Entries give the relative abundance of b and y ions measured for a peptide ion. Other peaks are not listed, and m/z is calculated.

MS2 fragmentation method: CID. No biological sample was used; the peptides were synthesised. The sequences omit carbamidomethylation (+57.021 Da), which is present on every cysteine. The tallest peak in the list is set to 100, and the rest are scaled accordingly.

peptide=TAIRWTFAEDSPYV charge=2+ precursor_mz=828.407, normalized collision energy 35
281.15 4 y2
378.20 50 y3
438.74 1 b7^2
442.28 6 b4
465.23 12 y4
474.26 1 b8^2
538.78 2 b9^2
580.26 14 y5
596.29 4 b10^2
628.36 10 b5
639.81 6 b11^2
685.82 3 y11^2
688.34 15 b12^2
709.30 18 y6
729.40 28 b6
742.36 12 y12^2
769.87 86 b13^2
777.88 2 y13^2
780.34 32 y7
876.47 31 b7
927.41 21 y8
947.51 41 b8
1028.46 7 y9
1076.55 40 b9
1191.58 38 b10
1214.54 7 y10
1278.61 100 b11
1370.64 3 y11
1538.73 1 b13

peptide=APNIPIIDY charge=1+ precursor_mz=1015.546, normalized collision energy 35
396.22 10 b4
410.19 5 y3
493.28 2 b5
606.36 20 b6
620.33 100 y5
719.45 43 b7
733.41 8 y6
834.47 37 b8
847.46 3 y7
944.51 13 y8

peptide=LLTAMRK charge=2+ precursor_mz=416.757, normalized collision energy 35
147.11 6 y1
227.18 20 b2
303.21 28 y2
328.22 6 b3
343.70 6 b6^2
360.22 22 y6^2
399.26 18 b4
434.25 8 y3
505.29 14 y4
606.34 100 y5
686.40 19 b6
719.42 6 y6

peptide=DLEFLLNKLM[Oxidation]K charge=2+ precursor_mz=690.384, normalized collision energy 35
229.12 17 b2
294.15 17 y2
358.16 33 b3
407.23 17 y3
487.27 8 b8^2
505.23 42 b4
511.81 58 y8^2
535.33 25 y4
576.33 50 y9^2
618.31 42 b5
632.87 75 y10^2
649.37 100 y5
731.40 25 b6
762.45 100 y6
875.54 67 y7
1022.61 50 y8
1086.62 42 b9
1151.65 17 y9
1233.65 25 b10

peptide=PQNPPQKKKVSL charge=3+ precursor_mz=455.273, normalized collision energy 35
219.13 4 y2
226.12 22 b2
318.20 3 y3
340.16 13 b3
351.75 7 y6^2
395.71 4 b7^2
415.78 8 y7^2
437.21 33 b4
446.30 18 y4
464.30 13 y8^2
512.83 67 y9^2
523.81 4 b9^2
569.85 100 y10^2
573.34 13 b10^2
574.39 8 y5
616.86 11 b11^2
633.88 28 y11^2
662.33 3 b6
702.49 3 y6
1024.65 1 y9

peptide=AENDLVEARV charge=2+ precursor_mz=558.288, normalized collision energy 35
201.09 9 b2
274.19 14 y2
315.13 4 b3
345.22 29 y3
401.23 4 y7^2
430.16 27 b4
458.25 11 y8^2
474.27 100 y4
499.75 86 b9^2
522.77 25 y9^2
543.24 41 b5
573.34 88 y5
642.31 41 b6
686.42 23 y6
771.35 14 b7
801.45 14 y7
842.39 9 b8
915.49 39 y8
998.49 4 b9

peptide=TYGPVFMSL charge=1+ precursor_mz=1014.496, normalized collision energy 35
497.24 9 y4
518.26 7 b5
665.33 20 b6
693.36 19 y6
750.39 100 y7
796.37 42 b7
883.40 25 b8

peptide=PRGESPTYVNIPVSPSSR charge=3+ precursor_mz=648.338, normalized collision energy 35
365.20 18 y7^2
421.74 1 y8^2
444.71 4 b8^2
446.24 4 y4
494.25 6 b9^2
533.27 10 y5
551.27 27 b10^2
607.81 100 b11^2
632.34 4 y6
705.87 3 b13^2
729.39 79 y7
749.39 4 b14^2
842.47 3 y8
888.42 2 b8
956.52 4 y9
987.49 2 b9
1101.53 2 b10
1214.62 10 b11